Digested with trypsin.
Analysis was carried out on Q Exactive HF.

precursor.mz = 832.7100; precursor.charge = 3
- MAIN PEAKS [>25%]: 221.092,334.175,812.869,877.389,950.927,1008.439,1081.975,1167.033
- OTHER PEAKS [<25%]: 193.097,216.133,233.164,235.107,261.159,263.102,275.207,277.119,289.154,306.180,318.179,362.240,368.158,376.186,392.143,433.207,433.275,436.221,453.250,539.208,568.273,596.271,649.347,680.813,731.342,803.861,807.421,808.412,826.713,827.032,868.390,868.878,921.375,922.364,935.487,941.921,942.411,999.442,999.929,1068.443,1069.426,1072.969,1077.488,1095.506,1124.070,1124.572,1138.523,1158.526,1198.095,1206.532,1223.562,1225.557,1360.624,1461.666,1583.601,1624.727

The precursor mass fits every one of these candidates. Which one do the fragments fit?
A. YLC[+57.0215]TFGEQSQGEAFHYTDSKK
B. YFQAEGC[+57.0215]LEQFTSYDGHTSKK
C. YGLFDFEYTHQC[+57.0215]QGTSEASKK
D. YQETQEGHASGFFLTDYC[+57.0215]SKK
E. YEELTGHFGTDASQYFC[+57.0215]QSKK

Which one? C, YGLFDFEYTHQC[+57.0215]QGTSEASKK. Count of matched b and y ions: 4 for A, 3 for B, 23 for C, 3 for D and 3 for E.

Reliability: 99%
Peaks accounted for:
| m/z | ion |
|---|---|
| 275.21 | y2 |
| 362.24 | y3 |
| 433.28 | y4 |
| 649.35 | y6 |
| 807.42 | y8 |
| 935.49 | y9 |
| 1095.51 | y10 |
| 1223.56 | y11 |
| 1360.62 | y12 |
| 680.81 | y12^2 |
| 1461.67 | y13 |
| 731.34 | y13^2 |
| 1624.73 | y14 |
| 812.87 | y14^2 |
| 877.39 | y15^2 |
| 950.93 | y16^2 |
| 1008.44 | y17^2 |
| 1081.98 | y18^2 |
| 1138.52 | y19^2 |
| 1167.03 | y20^2 |
| 221.09 | b2 |
| 334.18 | b3 |
| 596.27 | b5 |
| 1077.49 | y10-18 |
| 1206.53 | y11-17 |
| 803.86 | y14-18^2 |
| 868.39 | y15-18^2 |
| 868.88 | y15-17^2 |
| 941.92 | y16-18^2 |
| 942.41 | y16-17^2 |
| 999.44 | y17-18^2 |
| 999.93 | y17-17^2 |
| 1072.97 | y18-18^2 |
| 1158.53 | y20-17^2 |
| 193.10 | a2 |
| 306.18 | a3 |
| 568.27 | a5 |
| 826.71 | precursor-18^3 |
| 827.03 | precursor-17^3 |
| 216.13 | int SK |
| 233.16 | int LF-28 |
| 235.11 | int FD-28 |
| 261.16 | int LF |
| 263.10 | int FD |
| 277.12 | int FE |
| 318.18 | int GLF |
| 376.19 | int LFD |
| 392.14 | int DFE |
| 433.21 | int GLFD |